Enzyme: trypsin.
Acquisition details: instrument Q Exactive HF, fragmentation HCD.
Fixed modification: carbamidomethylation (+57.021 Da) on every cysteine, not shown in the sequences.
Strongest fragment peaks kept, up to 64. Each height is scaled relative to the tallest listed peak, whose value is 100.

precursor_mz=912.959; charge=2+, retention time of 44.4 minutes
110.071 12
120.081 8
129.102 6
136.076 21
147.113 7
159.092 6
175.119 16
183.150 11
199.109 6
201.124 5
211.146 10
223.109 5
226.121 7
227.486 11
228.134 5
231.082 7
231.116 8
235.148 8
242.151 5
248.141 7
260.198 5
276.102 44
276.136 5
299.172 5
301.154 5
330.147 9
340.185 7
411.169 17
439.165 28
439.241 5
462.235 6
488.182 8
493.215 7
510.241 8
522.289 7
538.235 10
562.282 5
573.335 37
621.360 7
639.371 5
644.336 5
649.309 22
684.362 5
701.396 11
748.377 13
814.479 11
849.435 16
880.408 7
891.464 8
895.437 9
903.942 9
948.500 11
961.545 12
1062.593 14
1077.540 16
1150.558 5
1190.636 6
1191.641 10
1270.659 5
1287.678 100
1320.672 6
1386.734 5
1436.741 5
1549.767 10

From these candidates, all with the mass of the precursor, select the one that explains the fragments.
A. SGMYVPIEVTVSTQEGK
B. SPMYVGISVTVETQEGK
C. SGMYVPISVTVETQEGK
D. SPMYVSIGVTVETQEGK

A (SGMYVPIEVTVSTQEGK). The b and y ions that match come to 14 for A, 5 for B, 11 for C and 2 for D.

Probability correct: 0.99
Marked peaks: [(147.113, "y1"), (562.282, "y5"), (649.309, "y6"), (849.435, "y8"), (948.500, "y9"), (1190.636, "y11"), (1287.678, "y12"), (644.336, "y12++"), (1386.734, "y13"), (276.102, "b3"), (439.165, "b4"), (538.235, "b5"), (748.377, "b7"), (1077.540, "b10"), (129.102, "y1-H2O"), (1270.659, "y12-NH3"), (411.169, "a4"), (510.241, "a5"), (903.942, "precursor-H2O++"), (183.150, "PI-CO internal"), (201.124, "VT internal"), (211.146, "PI internal"), (340.185, "PIE internal"), (639.371, "PIEVTV internal"), (136.076, "immonium Y")]